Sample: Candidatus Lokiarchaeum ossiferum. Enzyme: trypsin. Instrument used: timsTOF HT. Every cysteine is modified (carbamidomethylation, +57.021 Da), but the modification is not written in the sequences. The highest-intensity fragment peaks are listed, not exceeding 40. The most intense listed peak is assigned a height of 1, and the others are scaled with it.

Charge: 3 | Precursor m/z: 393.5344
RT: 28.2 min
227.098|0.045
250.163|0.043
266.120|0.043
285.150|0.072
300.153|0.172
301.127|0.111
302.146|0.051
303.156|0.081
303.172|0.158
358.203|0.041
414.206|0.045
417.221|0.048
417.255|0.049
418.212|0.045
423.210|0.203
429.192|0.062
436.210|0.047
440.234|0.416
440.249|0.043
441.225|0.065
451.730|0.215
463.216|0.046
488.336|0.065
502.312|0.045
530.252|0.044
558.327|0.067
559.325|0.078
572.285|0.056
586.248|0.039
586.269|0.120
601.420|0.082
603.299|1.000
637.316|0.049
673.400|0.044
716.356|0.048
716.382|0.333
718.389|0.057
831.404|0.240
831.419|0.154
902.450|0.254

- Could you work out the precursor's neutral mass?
  Computed: 1177.581 Da. Method: (m/z − 1.00728) × 3.

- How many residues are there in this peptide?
  The peptide is 9 residues long.

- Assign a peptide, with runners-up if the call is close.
  1) YIADIYHQR, probability 99%

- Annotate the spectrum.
  internal IAD (300.153), internal YH (301.127), y(2) (303.172), y(3)-17 (423.210), y(3) (440.234), y(7)^2 (451.730), b(4) (463.216), y(4)-17 (586.269), y(4) (603.299), y(5) (716.382), y(6) (831.404), y(7) (902.450)